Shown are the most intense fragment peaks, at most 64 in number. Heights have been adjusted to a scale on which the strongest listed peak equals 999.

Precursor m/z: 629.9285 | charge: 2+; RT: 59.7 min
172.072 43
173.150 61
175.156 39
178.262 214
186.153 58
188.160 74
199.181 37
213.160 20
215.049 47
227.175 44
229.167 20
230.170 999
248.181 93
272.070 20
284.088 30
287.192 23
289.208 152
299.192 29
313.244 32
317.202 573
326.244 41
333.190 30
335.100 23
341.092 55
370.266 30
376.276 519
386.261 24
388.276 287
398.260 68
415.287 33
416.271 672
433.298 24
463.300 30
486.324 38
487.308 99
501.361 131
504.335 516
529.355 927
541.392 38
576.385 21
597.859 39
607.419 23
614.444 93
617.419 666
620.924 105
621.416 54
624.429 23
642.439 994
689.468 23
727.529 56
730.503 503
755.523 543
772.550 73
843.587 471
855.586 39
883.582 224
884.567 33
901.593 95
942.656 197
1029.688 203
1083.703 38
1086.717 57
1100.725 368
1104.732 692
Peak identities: LL-28 internal at 199.181 | VL internal at 213.160 | LL internal at 227.175 | tag ion at 230.170 | a(1) at 289.208 | b(1) at 317.202 | VLL internal at 326.244 | y(1) at 376.276 | a(2) at 388.276 | b(2)-18 at 398.260 | b(2) at 416.271 | y(2)-18 at 486.324 | y(2)-17 at 487.308 | a(3) at 501.361 | y(2) at 504.335 | b(3) at 529.355 | a(4) at 614.444 | y(3) at 617.419 | precursor-18^2 at 620.924 | precursor-17^2 at 621.416 | b(4)-18 at 624.429 | b(4) at 642.439 | a(5) at 727.529 | y(4) at 730.503 | b(5) at 755.523 | y(5) at 843.587 | a(6) at 855.586 | b(6) at 883.582 | y(6) at 942.656
Peptide call: [TMT6plex]-SVLLLQK[TMT6plex] 99%
PTMs: a TMT 6/10/11-plex tag on the N-terminus and a TMT 6/10/11-plex tag on K7 | Elemental formula: C53[13C]8H109N11[15N]2O14 | Monoisotopic mass: 1257.8426 Da | Backbone bonds with an ion: 6 of 6 | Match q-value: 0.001 | Protein: Terpene cyclase/mutase family member (Lss, G3H8Y0) | Species: Cricetulus griseus | Observed mass: 1257.842 Da | Order not fixed by the main ion series: none

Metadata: Biological source: Cricetulus griseus. Recorded for this sample: tmt channels: CHO-K1-IgG cells, CHL-YN-IgG cells, lung tissue (triplicates); fraction: 23. Digestion enzyme: trypsin. Mass spectrometer Orbitrap Fusion Lumos, fragmentation HCD.